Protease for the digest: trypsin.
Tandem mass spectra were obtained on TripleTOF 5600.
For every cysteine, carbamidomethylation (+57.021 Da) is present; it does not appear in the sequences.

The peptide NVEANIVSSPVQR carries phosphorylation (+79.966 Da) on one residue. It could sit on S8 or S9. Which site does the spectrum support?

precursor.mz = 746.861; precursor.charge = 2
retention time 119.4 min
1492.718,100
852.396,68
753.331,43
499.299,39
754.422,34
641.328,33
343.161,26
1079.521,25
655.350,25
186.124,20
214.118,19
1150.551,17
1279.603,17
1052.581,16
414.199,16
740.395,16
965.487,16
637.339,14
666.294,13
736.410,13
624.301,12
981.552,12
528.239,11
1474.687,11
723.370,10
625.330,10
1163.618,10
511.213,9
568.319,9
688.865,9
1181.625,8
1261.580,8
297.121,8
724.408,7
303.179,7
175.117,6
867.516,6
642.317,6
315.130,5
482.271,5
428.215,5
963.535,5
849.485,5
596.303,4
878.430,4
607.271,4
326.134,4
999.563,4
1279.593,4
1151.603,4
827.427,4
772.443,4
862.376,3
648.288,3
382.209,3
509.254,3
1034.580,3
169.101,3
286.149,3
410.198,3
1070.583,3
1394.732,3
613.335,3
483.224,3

The site turns out to be S9: NVEANIVSS(ph)PVQR. S9, not S8, is consistent with y5 at 666.294 and b8 at 827.427.

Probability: 99%
Fragment annotation:
- y1, 175.12
- a2, 186.12
- b2, 214.12
- y2-NH3, 286.15
- EAN-H2O internal, 297.12
- y2, 303.18
- EAN internal, 315.13
- b3-NH3, 326.13
- b3, 343.16
- b4, 414.20
- EANI internal, 428.22
- y4-NH3, 482.27
- y4, 499.30
- b5-NH3, 511.21
- b5, 528.24
- y5-H3PO4, 568.32
- a6, 613.34
- b6-NH3, 624.30
- b6, 641.33
- y5-H2O, 648.29
- y6-H3PO4, 655.35
- y5, 666.29
- b7-NH3, 723.37
- b7, 740.40
- y6, 753.33
- y7-H3PO4, 754.42
- b8, 827.43
- y7, 852.40
- y8-H3PO4, 867.52
- y8, 965.49
- y9-H3PO4, 981.55
- y10-H3PO4, 1052.58
- y9, 1079.52
- y10, 1150.55
- y11-H3PO4, 1181.63
- y11-H2O, 1261.58
- y11, 1279.60
- prec, 1492.72